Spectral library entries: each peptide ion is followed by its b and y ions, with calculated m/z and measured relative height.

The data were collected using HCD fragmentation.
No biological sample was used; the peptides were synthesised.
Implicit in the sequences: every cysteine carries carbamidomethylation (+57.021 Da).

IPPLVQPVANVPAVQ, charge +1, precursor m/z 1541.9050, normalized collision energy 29
211.144|2[b2] 246.145|1[y2] 308.197|3[b3] 414.235|20[y4] 421.281|2[b4]
513.303|3[y5] 520.349|7[b5] 648.408|26[b6] 698.383|1[y7] 745.461|3[b7]
844.529|13[b8] 894.504|21[y9] 915.566|16[b9] 1022.563|5[y10] 1029.609|16[b10]
1128.678|100[b11] 1296.767|4[b13] 1331.768|3[y13] 1395.836|13[b14] 1428.821|8[y14]

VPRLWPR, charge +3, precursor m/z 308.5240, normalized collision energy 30
175.119|16[y1] 272.172|14[y2] 353.230|1[b3] 364.222|6[y5^2] 412.748|100[y6^2]
458.251|5[y3] 571.335|14[y4]

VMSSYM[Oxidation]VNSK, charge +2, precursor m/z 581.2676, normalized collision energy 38
147.113|44[y1] 231.116|49[b2] 234.145|32[y2] 318.148|11[b3] 348.188|100[y3]
379.181|5[y6^2] 447.256|54[y4] 594.292|44[y5] 757.355|27[y6] 844.387|20[y7]
931.419|73[y8] 1062.459|14[y9]

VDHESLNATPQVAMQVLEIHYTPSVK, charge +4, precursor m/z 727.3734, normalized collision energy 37
147.113|37[y1] 215.103|3[b2] 246.181|15[y2] 333.213|8[y3] 352.162|36[b3]
396.220|38[y10^3] 398.185|12[b7^2] 416.222|22[y7^2] 430.266|100[y4] 433.704|6[b8^2]
472.764|5[y8^2] 481.204|49[b4] 484.228|4[b9^2] 531.314|42[y5] 568.236|39[b5]
593.827|10[y10^2] 643.361|8[y11^2] 647.349|11[y17^3] 681.320|37[b6] 694.377|43[y6]
707.390|5[y12^2] 738.372|4[b20^3] 772.911|10[y13^2] 780.419|3[y21^3] 795.363|61[b7]
808.429|16[y14^2] 809.430|9[y22^3] 831.436|51[y7] 857.963|7[y15^2] 866.400|64[b8]
944.520|28[y8] 967.448|26[b9] 970.519|9[y17^2] 1073.563|28[y9] 1186.647|40[y10]
1192.559|5[b11] 1285.715|24[y11] 1413.774|7[y12] 1615.851|7[y14] 1714.920|4[y15]

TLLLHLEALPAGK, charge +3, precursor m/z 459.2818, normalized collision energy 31
147.113|8[y1] 186.616|4[y4^2] 204.134|28[y2] 215.139|26[b2] 275.171|10[y3]
328.223|2[b3] 346.229|6[b6^2] 372.224|84[y4] 468.269|100[y9^2] 485.308|8[y5]
524.811|23[y10^2] 556.345|15[y6] 578.366|4[b5] 581.353|33[y11^2] 637.895|10[y12^2]
685.388|34[y7] 691.450|2[b6] 798.472|42[y8] 820.493|2[b7] 891.530|5[b8]
935.531|13[y9] 1048.615|2[y10]

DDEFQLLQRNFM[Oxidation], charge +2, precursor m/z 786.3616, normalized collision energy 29
166.053|40[y1] 231.061|39[b2] 313.122|29[y2] 360.104|98[b3] 427.165|7[y3]
507.172|36[b4] 533.279|4[y8^2] 573.283|3[b9^2] 583.266|59[y4] 606.813|6[y9^2]
630.304|4[b10^2] 635.231|26[b5] 703.839|7[b11^2] 711.324|86[y5] 748.315|34[b6]
824.408|100[y6] 861.399|9[b7] 937.492|69[y7] 989.457|2[b8] 1065.551|40[y8]
1145.559|15[b9] 1212.619|9[y9] 1259.601|14[b10] 1406.670|9[b11]

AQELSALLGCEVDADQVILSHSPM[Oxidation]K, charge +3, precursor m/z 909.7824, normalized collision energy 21
200.103|19[b2] 329.146|17[b3] 391.201|1[y3] 442.230|11[b4] 478.233|1[y4]
514.284|2[y9^2] 529.262|6[b5] 600.299|7[b6] 702.324|2[y6] 713.383|15[b7]
728.859|2[y13^2] 778.393|2[y14^2] 815.408|2[y7] 826.467|21[b8] 842.914|3[y15^2]
883.488|4[b9] 922.930|13[y16^2] 928.492|1[y8] 951.440|100[y17^2] 1007.982|41[y18^2]
1064.524|23[y19^2] 1100.043|17[y20^2] 1143.559|32[y21^2] 1200.101|12[y22^2] 1264.622|14[y23^2]

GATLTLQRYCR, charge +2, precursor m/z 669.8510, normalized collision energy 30
129.066|7[b2] 175.119|100[y1] 230.114|100[b3] 335.150|14[y2] 343.198|12[b4]
444.245|14[b5] 498.213|44[y3] 498.756|14[y7^2] 555.298|10[y8^2] 605.822|12[y9^2]
841.489|32[b8] 895.457|12[y6] 1004.552|17[b9] 1164.583|61[b10]

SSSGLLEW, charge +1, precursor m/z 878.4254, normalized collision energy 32
175.071|5[b2] 205.097|43[y1] 319.125|47[b4] 334.140|14[y2] 432.209|100[b5]
447.224|8[y3] 545.293|35[b6] 674.336|12[b7]